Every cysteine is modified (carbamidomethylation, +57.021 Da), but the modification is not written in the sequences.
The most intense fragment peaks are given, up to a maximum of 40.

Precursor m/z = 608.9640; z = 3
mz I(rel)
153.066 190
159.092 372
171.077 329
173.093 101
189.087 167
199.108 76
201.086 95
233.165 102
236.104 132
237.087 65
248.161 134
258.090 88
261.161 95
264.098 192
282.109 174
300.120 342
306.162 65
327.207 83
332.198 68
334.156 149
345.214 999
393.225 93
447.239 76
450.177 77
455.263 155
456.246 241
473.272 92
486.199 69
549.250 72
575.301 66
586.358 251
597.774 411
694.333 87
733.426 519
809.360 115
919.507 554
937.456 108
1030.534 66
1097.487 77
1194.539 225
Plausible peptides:
  EAFLAVPCKDWDAFR 99%
Mods: only the fixed ones; Chemical formula: C84H121N21O23S; Intensity explained: 25%; Backbone bonds with an ion: 7 of 14; Precursor neutral mass: 1823.870 Da; Order not shown by the fragments: E1-A2, F3-V6, W11-D12, A13-R15
Interpreted peaks: 159.092 W immonium, 173.093 a2, 201.086 b2, 332.198 int. AFL, 393.225 y3, 549.250 y8(2+), 597.774 y9(2+), 694.333 y5, 809.360 y6, 937.456 y7, 1097.487 y8, 1194.539 y9

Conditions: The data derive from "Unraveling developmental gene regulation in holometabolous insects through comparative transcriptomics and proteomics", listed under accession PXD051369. Species sampled: Bombyx mori. Conditions of this sample: material: whole animal; time: pupa, day 3 post-pupation; stage: pupa. Proteins were subjected to digestion with trypsin. For these measurements the instrument was Orbitrap Exploris 480 and fragmentation was done by HCD.